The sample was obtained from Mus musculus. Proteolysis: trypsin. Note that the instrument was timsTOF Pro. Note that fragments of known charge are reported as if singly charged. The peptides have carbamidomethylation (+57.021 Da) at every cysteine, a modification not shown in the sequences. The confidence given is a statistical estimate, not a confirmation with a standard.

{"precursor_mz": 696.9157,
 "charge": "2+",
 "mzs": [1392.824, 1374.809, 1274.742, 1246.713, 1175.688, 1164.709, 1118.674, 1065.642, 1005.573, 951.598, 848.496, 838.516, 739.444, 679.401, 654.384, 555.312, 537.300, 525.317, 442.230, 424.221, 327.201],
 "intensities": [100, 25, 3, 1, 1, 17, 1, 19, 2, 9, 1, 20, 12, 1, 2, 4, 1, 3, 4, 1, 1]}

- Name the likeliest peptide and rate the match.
  * EVVNIVK[hydroxyisobutyryl]HLQK 0.90

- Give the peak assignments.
  525.317 = y4, 739.444 = y5, 838.516 = y6, 951.598 = y7, 1065.642 = y8, 1164.709 = y9, 442.230 = b4, 555.312 = b5, 654.384 = b6, 1005.573 = b8, 1246.713 = b10, 424.221 = b4-H2O, 537.300 = b5-H2O, 1392.824 = parent, 327.201 = int VNI

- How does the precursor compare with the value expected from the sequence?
  The error is +2.3 ppm relative to the theoretical m/z of 696.9141.

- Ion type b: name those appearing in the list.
  b4, b5, b6, b8 and b10.